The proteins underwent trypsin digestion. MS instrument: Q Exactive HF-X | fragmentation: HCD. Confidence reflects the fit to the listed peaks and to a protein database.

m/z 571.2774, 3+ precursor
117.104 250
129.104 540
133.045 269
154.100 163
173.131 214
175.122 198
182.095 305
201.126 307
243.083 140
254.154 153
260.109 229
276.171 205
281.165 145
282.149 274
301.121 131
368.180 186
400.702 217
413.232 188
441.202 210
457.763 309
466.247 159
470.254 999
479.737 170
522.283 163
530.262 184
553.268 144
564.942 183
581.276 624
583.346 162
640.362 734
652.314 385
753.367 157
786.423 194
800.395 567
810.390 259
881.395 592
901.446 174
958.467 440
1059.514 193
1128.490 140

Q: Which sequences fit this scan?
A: (pyro)-QAVANDATGTC(cam)GIGHTR (0.90)

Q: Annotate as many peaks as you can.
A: {"y1": 175.12, "y2": 276.17, "y3": 413.23, "y4": 470.25, "y6": 640.36, "y7": 800.40, "y7 2+": 400.70, "y8": 901.45, "y9": 958.47, "y9 2+": 479.74, "y10": 1059.51, "y10 2+": 530.26, "b3": 282.15, "a3": 254.15, "internal AND": 301.12, "imm C(cam)": 133.05}

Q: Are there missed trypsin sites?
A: No, none.

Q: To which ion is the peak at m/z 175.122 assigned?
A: m/z 175.122 is identified as y1, representing the last residue (R), charge 1+.

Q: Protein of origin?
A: Glutamine--fructose-6-phosphate aminotransferase [isomerizing] (glmS, A0A2X0QFP9, Brochothrix thermosphacta), residues 57 to 73.